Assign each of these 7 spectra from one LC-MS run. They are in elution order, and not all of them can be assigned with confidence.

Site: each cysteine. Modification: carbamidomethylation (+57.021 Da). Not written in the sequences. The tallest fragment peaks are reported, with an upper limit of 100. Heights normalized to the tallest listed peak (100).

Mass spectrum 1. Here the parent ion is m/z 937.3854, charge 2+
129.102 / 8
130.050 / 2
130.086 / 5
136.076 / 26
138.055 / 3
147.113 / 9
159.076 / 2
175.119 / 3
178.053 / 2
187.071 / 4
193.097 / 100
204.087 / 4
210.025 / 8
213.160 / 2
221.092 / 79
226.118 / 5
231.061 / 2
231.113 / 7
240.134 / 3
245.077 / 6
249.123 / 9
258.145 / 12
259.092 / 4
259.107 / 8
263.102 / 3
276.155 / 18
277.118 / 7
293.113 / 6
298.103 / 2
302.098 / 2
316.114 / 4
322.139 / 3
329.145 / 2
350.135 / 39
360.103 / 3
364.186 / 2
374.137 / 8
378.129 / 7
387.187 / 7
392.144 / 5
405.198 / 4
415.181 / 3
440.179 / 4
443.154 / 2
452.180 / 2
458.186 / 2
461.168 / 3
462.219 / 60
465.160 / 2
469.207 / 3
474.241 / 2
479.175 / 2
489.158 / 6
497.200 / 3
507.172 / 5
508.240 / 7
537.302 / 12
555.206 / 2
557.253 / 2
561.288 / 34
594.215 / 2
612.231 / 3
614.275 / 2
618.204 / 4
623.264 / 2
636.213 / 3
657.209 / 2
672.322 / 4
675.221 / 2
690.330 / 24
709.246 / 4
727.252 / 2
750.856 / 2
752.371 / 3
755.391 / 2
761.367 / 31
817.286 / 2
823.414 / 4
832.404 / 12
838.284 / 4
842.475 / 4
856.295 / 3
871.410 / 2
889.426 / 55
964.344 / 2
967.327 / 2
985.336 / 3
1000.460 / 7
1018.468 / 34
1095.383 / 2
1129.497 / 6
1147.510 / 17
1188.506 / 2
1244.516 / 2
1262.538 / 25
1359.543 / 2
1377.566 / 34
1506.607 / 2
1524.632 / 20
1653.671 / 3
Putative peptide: GYEFDDEQ(deam)GAAEVGEEK
Confidence in the match: 99%
Other contenders: none
Peak annotations: 147.11 = y1; 276.16 = y2; 405.20 = y3; 462.22 = y4; 561.29 = y5; 690.33 = y6; 761.37 = y7; 832.40 = y8; 889.43 = y9; 1018.47 = y10; 1147.51 = y11; 1262.54 = y12; 1377.57 = y13; 1524.63 = y14; 1653.67 = y15; 221.09 = b2; 350.14 = b3; 497.20 = b4; 612.23 = b5; 727.25 = b6; 856.30 = b7; 985.34 = b8; 129.10 = y1-H2O; 130.09 = y1-NH3; 258.15 = y2-H2O; 387.19 = y3-H2O; 672.32 = y6-H2O; 871.41 = y9-H2O; 1000.46 = y10-H2O; 1129.50 = y11-H2O; 623.26 = y12-NH3^2; 1359.54 = y13-H2O; 594.22 = b5-H2O; 709.25 = b6-H2O; 838.28 = b7-H2O; 967.33 = b8-H2O; 1095.38 = b10-H2O; 193.10 = a2; 322.14 = a3; 469.21 = a4; 159.08 = int Q(deam)G-CO; 187.07 = int Q(deam)G; 231.06 = int DD; 245.08 = int DE; 249.12 = int EF-CO; 259.09 = int EQ(deam); 259.11 = int EF-H2O; 263.10 = int FD; 277.12 = int EF; 293.11 = int YE; 298.10 = int EQ(deam)G-H2O; 316.11 = int EQ(deam)G; 329.15 = int Q(deam)GAA; 360.10 = int DDE; 374.14 = int EFD-H2O; 378.13 = int FDD; 392.14 = int EFD; 415.18 = int EVGE; 440.18 = int YEF; 507.17 = int EFDD; 555.21 = int YEFD; 136.08 = imm(Y)

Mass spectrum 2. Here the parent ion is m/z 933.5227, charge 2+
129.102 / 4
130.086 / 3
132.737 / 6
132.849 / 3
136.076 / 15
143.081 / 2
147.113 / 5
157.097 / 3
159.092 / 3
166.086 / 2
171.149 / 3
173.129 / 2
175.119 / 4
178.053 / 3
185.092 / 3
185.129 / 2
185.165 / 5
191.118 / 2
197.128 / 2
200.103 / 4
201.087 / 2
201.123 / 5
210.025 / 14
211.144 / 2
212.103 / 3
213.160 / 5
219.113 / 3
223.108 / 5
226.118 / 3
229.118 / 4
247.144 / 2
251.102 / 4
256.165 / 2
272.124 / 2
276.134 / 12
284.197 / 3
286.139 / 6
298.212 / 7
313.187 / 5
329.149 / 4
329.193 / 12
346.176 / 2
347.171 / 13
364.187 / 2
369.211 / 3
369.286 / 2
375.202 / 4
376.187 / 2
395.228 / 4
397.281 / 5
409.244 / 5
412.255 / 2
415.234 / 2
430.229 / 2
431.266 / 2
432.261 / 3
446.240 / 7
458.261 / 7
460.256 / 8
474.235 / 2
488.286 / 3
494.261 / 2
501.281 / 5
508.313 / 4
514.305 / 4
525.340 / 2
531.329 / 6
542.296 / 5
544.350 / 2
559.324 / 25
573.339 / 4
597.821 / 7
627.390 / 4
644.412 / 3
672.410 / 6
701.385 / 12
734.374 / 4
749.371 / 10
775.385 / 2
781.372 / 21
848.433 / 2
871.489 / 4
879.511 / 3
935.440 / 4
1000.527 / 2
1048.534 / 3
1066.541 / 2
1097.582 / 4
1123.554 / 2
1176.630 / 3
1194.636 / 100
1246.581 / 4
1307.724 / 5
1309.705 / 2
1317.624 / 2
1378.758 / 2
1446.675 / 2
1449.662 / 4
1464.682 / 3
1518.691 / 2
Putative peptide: LVFQAIPPEGLPQSEIK
Confidence in the match: 99%
Other contenders: none
Peak annotations: 147.11 = y1; 701.39 = y6; 871.49 = y8; 1000.53 = y9; 1097.58 = y10; 1194.64 = y11; 597.82 = y11^2; 1307.72 = y12; 1378.76 = y13; 213.16 = b2; 488.29 = b4; 559.32 = b5; 672.41 = b6; 129.10 = y1-H2O; 130.09 = y1-NH3; 458.26 = y4-H2O; 1176.63 = y11-H2O; 542.30 = b5-NH3; 185.17 = a2; 531.33 = a5; 644.41 = a6; 313.19 = int QAI; 347.17 = int FQA; 375.20 = int VFQ; 446.24 = int VFQA; 460.26 = int FQAI; 494.26 = int PPEGL

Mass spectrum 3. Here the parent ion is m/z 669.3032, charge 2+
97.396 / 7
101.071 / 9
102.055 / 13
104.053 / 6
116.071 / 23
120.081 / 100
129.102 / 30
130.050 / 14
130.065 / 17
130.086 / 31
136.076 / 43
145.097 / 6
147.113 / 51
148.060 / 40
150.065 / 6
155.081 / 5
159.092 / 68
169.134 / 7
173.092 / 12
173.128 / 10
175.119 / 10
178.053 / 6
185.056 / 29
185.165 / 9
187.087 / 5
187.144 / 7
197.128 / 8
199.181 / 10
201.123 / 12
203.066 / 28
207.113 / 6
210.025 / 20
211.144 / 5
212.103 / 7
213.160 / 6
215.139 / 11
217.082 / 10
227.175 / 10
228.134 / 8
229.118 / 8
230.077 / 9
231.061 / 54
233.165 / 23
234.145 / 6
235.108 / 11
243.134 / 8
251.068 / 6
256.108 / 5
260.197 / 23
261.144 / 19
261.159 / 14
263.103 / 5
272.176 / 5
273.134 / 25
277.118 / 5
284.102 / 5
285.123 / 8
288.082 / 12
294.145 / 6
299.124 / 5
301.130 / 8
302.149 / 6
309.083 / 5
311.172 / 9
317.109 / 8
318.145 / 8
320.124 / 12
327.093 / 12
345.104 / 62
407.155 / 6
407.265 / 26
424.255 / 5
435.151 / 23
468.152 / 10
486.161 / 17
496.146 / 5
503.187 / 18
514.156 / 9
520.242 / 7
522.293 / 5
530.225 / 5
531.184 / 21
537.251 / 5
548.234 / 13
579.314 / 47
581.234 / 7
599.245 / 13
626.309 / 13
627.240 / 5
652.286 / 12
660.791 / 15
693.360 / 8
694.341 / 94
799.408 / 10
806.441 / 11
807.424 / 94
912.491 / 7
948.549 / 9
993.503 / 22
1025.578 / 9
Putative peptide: DDNWLN(deam)GDFIK
Confidence in the match: 99%
Other contenders: none
Peak annotations: 147.11 = y1; 260.20 = y2; 407.27 = y3; 522.29 = y4; 579.31 = y5; 694.34 = y6; 807.42 = y7; 993.50 = y8; 231.06 = b2; 345.10 = b3; 531.18 = b4; 129.10 = y1-H2O; 130.09 = y1-NH3; 327.09 = b3-H2O; 514.16 = b4-NH3; 627.24 = b5-NH3; 203.07 = a2; 317.11 = a3; 503.19 = a4; 660.79 = precursor-NH3^2; 201.12 = int LN(deam)-CO; 229.12 = int LN(deam); 230.08 = int DN; 233.17 = int FI-CO; 235.11 = int DF-CO; 261.16 = int FI; 263.10 = int DF; 273.13 = int NW-CO; 288.08 = int N(deam)GD; 301.13 = int NW; 320.12 = int GDF; 435.15 = int N(deam)GDF; 120.08 = imm(F); 159.09 = imm(W)

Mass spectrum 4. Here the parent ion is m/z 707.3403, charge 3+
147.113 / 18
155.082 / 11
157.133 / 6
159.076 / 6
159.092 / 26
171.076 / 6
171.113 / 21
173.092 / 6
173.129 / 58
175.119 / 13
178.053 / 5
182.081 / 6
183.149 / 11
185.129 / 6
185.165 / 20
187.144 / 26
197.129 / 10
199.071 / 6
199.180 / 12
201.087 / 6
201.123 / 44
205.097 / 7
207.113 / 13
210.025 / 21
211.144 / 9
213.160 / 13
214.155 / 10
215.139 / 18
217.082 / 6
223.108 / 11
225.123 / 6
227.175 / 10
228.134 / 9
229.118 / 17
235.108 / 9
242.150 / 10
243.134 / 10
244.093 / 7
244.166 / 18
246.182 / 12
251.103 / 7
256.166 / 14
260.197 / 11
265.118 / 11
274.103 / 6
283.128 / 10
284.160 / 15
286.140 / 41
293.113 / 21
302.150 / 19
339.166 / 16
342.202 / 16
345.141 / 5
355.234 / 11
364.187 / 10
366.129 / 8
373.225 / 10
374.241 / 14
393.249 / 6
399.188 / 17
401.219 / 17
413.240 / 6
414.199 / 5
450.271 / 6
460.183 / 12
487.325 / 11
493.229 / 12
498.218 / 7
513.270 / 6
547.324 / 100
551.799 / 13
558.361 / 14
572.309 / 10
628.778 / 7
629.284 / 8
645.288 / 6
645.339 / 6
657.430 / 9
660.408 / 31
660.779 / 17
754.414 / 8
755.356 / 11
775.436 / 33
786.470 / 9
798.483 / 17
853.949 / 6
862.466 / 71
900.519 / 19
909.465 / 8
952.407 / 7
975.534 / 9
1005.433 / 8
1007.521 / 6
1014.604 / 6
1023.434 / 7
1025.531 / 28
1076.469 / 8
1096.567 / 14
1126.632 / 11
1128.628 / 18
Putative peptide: SLYEWGTDAAYSDLPGFVK at M+1
Confidence in the match: 99%
Other contenders: none
Peak annotations: 147.11 = y1; 246.18 = y2; 393.25 = y3; 197.13 = y3^2; 450.27 = y4; 547.32 = y5; 660.41 = y6; 775.44 = y7; 862.47 = y8; 1025.53 = y9; 513.27 = y9^2; 1096.57 = y10; 201.12 = b2; 364.19 = b3; 493.23 = b4; 952.41 = b8; 1023.43 = b9; 1007.52 = y9-H2O; 1005.43 = b9-H2O; 1076.47 = b10-H2O; 173.13 = a2; 274.10 = int GTD; 302.15 = int PGF; 345.14 = int GTDA; 366.13 = int YSD; 401.22 = int PGFV; 460.18 = int WGTD; 159.09 = imm(W)

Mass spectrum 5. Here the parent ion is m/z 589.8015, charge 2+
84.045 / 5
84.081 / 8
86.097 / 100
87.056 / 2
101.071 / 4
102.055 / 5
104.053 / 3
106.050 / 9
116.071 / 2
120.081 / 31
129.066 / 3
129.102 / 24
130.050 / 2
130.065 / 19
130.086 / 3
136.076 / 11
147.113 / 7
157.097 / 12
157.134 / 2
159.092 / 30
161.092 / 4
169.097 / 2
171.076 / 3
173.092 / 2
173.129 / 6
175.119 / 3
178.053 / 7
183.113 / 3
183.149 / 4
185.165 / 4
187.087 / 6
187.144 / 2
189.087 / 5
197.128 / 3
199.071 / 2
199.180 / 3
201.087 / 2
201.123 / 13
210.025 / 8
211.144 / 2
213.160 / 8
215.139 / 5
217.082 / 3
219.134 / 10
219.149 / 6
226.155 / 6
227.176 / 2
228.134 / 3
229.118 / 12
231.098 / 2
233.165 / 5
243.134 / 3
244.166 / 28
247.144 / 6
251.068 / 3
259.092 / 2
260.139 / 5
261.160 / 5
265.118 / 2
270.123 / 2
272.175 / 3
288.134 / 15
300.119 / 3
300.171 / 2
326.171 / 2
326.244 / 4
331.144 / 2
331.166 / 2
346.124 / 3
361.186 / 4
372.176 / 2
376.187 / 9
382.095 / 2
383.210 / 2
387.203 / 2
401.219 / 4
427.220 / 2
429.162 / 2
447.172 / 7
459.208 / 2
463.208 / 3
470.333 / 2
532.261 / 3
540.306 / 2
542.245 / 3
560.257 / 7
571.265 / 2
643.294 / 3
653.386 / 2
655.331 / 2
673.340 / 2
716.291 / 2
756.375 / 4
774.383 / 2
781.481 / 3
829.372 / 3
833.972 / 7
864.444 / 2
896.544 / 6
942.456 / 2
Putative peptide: TSEEIITWLS
Confidence in the match: 99%
Other contenders: none
Peak annotations: 106.05 = y1; 219.13 = y2; 189.09 = b2; 447.17 = b4; 560.26 = b5; 673.34 = b6; 774.38 = b7; 201.12 = y2-H2O; 387.20 = y3-H2O; 171.08 = b2-H2O; 300.12 = b3-H2O; 429.16 = b4-H2O; 542.25 = b5-H2O; 655.33 = b6-H2O; 756.38 = b7-H2O; 942.46 = b8-H2O; 161.09 = a2; 532.26 = a5; 346.12 = int SEE; 372.18 = int EEI; 383.21 = int ITW-H2O; 401.22 = int ITW; 459.21 = int SEEI; 84.05 = imm(E-H2O); 86.10 = imm(L/I); 102.06 = imm(E); 159.09 = imm(W)

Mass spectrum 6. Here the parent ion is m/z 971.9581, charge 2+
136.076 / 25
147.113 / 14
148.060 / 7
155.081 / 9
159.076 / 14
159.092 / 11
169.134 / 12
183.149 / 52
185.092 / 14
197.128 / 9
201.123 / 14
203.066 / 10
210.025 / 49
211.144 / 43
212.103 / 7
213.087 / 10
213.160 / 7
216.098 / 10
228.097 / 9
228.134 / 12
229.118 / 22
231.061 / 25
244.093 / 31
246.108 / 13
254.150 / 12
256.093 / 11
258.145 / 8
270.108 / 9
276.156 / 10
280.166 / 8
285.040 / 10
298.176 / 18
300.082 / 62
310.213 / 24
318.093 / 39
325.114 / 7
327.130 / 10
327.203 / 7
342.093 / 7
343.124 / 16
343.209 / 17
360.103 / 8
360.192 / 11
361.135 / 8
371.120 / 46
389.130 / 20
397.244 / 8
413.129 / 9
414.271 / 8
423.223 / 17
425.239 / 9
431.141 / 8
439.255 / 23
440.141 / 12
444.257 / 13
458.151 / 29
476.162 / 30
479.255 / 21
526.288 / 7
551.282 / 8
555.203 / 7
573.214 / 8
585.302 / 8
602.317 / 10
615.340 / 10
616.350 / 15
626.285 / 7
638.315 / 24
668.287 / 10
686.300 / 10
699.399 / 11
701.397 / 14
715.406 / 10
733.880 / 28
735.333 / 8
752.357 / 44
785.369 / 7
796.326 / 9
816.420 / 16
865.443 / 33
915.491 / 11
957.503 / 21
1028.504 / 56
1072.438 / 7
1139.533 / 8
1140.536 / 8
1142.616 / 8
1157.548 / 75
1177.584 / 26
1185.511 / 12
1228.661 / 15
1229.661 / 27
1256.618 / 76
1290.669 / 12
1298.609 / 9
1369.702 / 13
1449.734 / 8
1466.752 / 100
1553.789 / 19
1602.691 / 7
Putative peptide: DDSASPIVEYINSQFEK at M+1
Confidence in the match: 99%
Other contenders: none
Peak annotations: 147.11 = y1; 276.16 = y2; 423.22 = y3; 551.28 = y4; 638.32 = y5; 752.36 = y6; 865.44 = y7; 1028.50 = y8; 1157.55 = y9; 1256.62 = y10; 1369.70 = y11; 1466.75 = y12; 733.88 = y12^2; 1553.79 = y13; 231.06 = b2; 318.09 = b3; 389.13 = b4; 476.16 = b5; 573.21 = b6; 686.30 = b7; 785.37 = b8; 258.15 = y2-H2O; 735.33 = y6-NH3; 1139.53 = y9-H2O; 1449.73 = y12-NH3; 300.08 = b3-H2O; 371.12 = b4-H2O; 458.15 = b5-H2O; 555.20 = b6-H2O; 668.29 = b7-H2O; 203.07 = a2; 361.14 = a4; 159.08 = int SA; 183.15 = int PI-CO; 185.09 = int SP; 201.12 = int VE-CO; 211.14 = int PI; 213.16 = int IV; 216.10 = int SQ; 228.10 = int SAS-H2O; 228.13 = int IN; 229.12 = int VE; 246.11 = int SAS; 280.17 = int SPI-H2O; 298.18 = int SPI; 310.21 = int PIV; 397.24 = int SPIV; 439.26 = int PIVE; 602.32 = int PIVEY; 715.41 = int PIVEYI; 136.08 = imm(Y); 1140.54 = y9-H2O iso1

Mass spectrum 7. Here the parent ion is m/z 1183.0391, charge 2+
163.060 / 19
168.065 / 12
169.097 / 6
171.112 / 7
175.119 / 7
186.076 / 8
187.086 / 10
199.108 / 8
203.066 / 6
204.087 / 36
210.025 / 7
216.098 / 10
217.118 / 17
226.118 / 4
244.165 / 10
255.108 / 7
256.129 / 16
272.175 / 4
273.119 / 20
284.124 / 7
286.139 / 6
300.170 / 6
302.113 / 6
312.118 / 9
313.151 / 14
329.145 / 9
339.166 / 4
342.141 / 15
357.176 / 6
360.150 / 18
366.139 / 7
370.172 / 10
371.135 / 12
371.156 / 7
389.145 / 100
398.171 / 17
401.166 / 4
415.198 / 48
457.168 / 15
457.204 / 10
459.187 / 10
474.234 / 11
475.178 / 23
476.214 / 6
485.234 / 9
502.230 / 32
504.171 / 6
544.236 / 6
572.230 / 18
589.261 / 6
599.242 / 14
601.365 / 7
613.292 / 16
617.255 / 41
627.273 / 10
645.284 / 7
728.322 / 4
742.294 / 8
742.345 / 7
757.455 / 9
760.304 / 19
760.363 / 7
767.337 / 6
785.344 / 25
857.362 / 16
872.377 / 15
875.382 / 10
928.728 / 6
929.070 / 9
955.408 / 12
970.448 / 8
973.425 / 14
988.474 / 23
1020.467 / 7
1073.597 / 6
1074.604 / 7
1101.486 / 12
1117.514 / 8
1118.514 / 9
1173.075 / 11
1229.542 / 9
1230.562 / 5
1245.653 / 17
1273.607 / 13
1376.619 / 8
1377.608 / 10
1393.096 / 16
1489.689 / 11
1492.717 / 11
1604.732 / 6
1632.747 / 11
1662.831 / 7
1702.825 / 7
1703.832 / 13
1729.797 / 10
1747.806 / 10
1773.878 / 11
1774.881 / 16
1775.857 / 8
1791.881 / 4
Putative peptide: no peptide assigned

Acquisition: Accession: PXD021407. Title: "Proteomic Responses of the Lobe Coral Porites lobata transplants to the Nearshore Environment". The origin of the sample is Porites lobata. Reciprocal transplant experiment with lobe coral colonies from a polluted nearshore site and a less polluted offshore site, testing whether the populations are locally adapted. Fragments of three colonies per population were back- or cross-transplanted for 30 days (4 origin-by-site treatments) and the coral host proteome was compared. Conditions of this sample: material: coral fragment; extract: host S9 post-mitochondrial protein fraction, tryptic digest. Cleavage enzyme: trypsin. Acquisition details: instrument Q Exactive, fragmentation HCD.